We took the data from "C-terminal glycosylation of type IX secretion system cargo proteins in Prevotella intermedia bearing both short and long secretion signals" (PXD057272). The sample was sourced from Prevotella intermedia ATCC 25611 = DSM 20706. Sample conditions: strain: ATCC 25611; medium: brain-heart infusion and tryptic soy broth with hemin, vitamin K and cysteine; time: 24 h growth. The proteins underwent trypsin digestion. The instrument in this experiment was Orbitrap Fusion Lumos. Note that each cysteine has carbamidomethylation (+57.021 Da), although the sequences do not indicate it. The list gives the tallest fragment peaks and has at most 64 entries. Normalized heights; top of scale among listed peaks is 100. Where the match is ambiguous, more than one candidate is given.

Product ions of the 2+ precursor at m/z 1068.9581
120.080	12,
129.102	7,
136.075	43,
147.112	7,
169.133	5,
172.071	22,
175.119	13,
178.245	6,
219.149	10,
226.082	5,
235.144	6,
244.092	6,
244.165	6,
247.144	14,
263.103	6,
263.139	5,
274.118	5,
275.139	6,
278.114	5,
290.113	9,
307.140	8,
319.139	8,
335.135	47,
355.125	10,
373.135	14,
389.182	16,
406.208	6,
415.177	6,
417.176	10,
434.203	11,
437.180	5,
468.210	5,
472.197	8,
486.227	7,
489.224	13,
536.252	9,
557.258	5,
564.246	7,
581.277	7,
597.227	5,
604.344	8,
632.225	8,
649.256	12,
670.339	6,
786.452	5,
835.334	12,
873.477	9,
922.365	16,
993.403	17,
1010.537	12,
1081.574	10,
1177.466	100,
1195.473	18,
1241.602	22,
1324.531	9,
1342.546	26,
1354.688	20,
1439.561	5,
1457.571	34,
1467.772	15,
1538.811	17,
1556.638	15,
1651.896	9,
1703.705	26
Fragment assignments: y1 175.119, y4 489.224, y5 649.256, y6 835.334, y7 922.365, y8 993.403, y9 1195.473, y10 1342.546, y11 1457.571, y12 1556.638, y13 1703.705, b2 172.071, b3 335.135, b4 434.203, b5 581.277, y3-17 415.177, y4-17 472.197, y5-17 632.225, y9-18 1177.466, y10-18 1324.531, y11-18 1439.561, b4-17 417.176, b5-17 564.246, a3 307.140, a4 406.208, int. VF-28 219.149, int. YV-28 235.144, int. VF 247.144, int. DF 263.103, int. YV 263.139, int. W(+15.99)A 274.118, int. NY 278.114, imm(F) 120.080, imm(Y) 136.075
Best hit: GNYVFVDFW(+15.99)ASWCGPCR
Conf.: highly likely
Modifications: oxidation on W9
Formula: C98H129N25O26S2
Calculated mass: 2135.8982 Da
Precursor error: +1.6 ppm
Share of listed intensity explained: 67%
Backbone bonds with an ion: 13 of 16
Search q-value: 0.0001
Stretches of unproven order: G1-N2, G14-C16